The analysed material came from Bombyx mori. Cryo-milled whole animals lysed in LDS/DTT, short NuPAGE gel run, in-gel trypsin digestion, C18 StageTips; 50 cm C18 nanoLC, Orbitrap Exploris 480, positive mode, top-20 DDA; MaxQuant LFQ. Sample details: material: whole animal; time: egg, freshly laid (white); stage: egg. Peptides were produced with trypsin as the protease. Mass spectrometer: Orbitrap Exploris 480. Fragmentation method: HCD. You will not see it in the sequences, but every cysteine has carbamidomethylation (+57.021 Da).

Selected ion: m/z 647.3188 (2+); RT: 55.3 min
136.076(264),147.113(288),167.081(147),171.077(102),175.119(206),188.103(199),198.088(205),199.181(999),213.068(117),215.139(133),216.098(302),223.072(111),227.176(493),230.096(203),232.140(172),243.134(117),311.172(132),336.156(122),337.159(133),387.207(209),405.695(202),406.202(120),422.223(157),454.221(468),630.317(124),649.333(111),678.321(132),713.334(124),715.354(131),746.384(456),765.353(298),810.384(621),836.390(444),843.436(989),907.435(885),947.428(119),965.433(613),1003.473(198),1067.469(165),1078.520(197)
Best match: IICPPGM(ox)AYGAK
Posterior probability: 0.90
Alternatives: none found
Modifications: oxidation on M7 | Calculated mass: 1292.6257 Da | Precursor error: -2.1 ppm | Intensity explained: 59% | Bonds covered: 5 of 11 | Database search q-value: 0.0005 | Residues the ladder does not order: G6-A11
Explained peaks:
136.076(264) "Y immonium",147.113(288) "y1",167.081(147) "unassigned",171.077(102) "unassigned",175.119(206) "unassigned",188.103(199) "unassigned",198.088(205) "unassigned",199.181(999) "a2",213.068(117) "unassigned",215.139(133) "unassigned",216.098(302) "unassigned",223.072(111) "unassigned",227.176(493) "b2",230.096(203) "unassigned",232.140(172) "unassigned",243.134(117) "unassigned",311.172(132) "unassigned",336.156(122) "unassigned",337.159(133) "unassigned",387.207(209) "b3",405.695(202) "y8++",406.202(120) "unassigned",422.223(157) "y9-CH4SO++",454.221(468) "y9++",630.317(124) "unassigned",649.333(111) "y7-CH4SO",678.321(132) "unassigned",713.334(124) "y7",715.354(131) "unassigned",746.384(456) "y8-CH4SO",765.353(298) "unassigned",810.384(621) "y8",836.390(444) "unassigned",843.436(989) "y9-CH4SO",907.435(885) "y9",947.428(119) "unassigned",965.433(613) "unassigned",1003.473(198) "y10-CH4SO",1067.469(165) "y10",1078.520(197) "unassigned"